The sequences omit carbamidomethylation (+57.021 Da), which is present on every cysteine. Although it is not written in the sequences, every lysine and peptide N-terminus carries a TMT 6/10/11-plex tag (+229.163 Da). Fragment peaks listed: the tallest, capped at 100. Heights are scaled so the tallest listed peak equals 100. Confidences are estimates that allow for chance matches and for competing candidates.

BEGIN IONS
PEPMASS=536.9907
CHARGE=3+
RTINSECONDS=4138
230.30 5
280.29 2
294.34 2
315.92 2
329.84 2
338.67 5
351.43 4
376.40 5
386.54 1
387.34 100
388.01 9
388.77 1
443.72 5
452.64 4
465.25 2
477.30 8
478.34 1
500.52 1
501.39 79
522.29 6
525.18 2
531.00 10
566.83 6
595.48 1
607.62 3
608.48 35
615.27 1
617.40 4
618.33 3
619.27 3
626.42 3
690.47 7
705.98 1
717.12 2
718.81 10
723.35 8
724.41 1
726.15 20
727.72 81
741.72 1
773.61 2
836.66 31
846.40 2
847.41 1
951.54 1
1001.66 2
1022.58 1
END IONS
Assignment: KADIDMTK
Chance of being right: 0.99
Theoretical neutral mass: 1607.9525 Da; Matched intensity: 61%; Cleavages seen: 7 of 7; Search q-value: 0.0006; Protein: 40S ribosomal protein S18 (PAPYR_10026, A0ABQ8U6V7); Position in protein: 103-110; Precursor neutral mass: 1607.950 Da
Peak identities:
  294.34 b1^2
  329.84 b2^2
  376.40 y1
  387.34 b3^2
  477.30 y2
  478.34 y2 M+1
  501.39 b5^2
  531.00 prec-H2O^3
  566.83 b6^2
  608.48 y3
  617.40 b7^2
  723.35 y4
  724.41 y4 M+1
  773.61 b3
  836.66 y5
  1001.66 b5

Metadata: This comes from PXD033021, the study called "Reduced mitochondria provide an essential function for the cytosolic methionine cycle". The sample material stems from Paratrimastix pyriformis. Experimental condition: material: cells; tmt channels: differential centrifugation subcellular fractions (LOPIT). Protease for the digest: trypsin. Run on Orbitrap Fusion, fragmented with CID. Fragments were measured at unit resolution, so match them within 0.5 m/z.